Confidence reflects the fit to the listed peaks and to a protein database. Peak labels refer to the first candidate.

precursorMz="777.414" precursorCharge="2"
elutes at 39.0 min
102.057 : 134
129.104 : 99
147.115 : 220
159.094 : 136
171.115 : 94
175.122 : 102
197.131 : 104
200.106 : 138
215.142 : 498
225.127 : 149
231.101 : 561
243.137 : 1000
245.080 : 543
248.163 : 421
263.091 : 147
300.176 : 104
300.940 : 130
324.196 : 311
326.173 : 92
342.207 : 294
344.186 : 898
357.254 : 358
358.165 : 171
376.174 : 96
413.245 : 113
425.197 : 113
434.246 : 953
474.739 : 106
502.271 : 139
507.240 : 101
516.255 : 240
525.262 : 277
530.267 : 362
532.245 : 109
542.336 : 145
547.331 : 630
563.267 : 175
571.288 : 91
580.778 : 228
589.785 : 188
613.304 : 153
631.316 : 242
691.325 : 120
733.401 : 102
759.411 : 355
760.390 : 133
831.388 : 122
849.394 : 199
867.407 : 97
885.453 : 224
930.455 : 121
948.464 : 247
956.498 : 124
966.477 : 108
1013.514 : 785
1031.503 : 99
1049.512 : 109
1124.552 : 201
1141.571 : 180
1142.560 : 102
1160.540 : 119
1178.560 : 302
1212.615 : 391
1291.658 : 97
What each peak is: y(1) (147.115), y(3) (357.254), y(5) (542.336), y(8) (885.453), y(9) (956.498), y(10) (1013.514), y(11) (1141.571), y(11) 2+ (571.288), y(12) (1212.615), b(2) (243.137), b(3) (342.207), b(4) (413.245), y(1)-H2O (129.104), y(11)-NH3 (1124.552), b(2)-H2O (225.127), b(3)-H2O (324.196), a(1) (102.057), a(2) (215.142)
Best match: ELVAQGANNDANPLK (0.99)
Chemical formula: C65H108N20O24
Calculated monoisotopic mass: 1552.7845 Da
Order not shown by the fragments: E1-L2, N8-D10, A11-N12, P13-L14

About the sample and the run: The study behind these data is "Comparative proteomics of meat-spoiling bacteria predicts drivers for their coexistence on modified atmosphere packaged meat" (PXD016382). Sample conditions: material: bacterial cells; medium: meat simulation medium; time: exponential growth phase. Proteolysis: trypsin. Run on Q Exactive HF-X, fragmented with HCD.